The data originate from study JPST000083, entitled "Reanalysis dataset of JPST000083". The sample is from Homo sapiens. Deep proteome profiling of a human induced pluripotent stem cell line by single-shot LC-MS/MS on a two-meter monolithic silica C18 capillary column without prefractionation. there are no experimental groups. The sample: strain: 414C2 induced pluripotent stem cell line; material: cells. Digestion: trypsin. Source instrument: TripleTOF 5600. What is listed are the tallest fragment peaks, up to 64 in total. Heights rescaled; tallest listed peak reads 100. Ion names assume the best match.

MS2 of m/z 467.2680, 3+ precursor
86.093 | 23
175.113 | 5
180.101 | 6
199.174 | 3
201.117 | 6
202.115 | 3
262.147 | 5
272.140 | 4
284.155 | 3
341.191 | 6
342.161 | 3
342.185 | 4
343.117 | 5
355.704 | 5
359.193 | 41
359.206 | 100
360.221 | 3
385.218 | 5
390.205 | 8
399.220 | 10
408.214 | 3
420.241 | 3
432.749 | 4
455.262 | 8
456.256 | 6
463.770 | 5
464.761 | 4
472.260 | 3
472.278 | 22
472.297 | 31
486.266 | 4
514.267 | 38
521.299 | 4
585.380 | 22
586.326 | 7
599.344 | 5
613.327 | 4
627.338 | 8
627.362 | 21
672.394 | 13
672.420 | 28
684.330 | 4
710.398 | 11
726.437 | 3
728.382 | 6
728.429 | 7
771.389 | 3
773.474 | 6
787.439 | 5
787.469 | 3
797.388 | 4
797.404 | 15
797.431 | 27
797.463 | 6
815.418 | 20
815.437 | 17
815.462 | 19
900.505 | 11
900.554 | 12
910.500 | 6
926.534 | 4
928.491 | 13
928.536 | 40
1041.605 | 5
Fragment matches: y2 = 262.147, b2 = 272.140, y3-H2O = 341.191, y3 = 359.206, b3 = 385.218, b7²⁺ = 408.214, y4-NH3 = 455.262, b8²⁺ = 464.761, y4 = 472.278, a4 = 486.266, b4 = 514.267, b9²⁺ = 521.299, y5 = 585.380, a5 = 599.344, b5 = 627.338, y6 = 672.394, b6 = 728.382, b7-H2O = 797.404, b7 = 815.418, a8 = 900.505, b8-H2O = 910.500, b8 = 928.491, b9 = 1041.605
Likeliest peptide: DRIEITSLLPSR
Certainty: 99%
Chemical formula: C60H106N18O20 | Calculated monoisotopic mass: 1398.7831 Da | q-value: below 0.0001 | From protein: Nucleoporin Nup43 (NUP43, Q8NFH3) | Position in protein: 338-349 | Protein's organism: Homo sapiens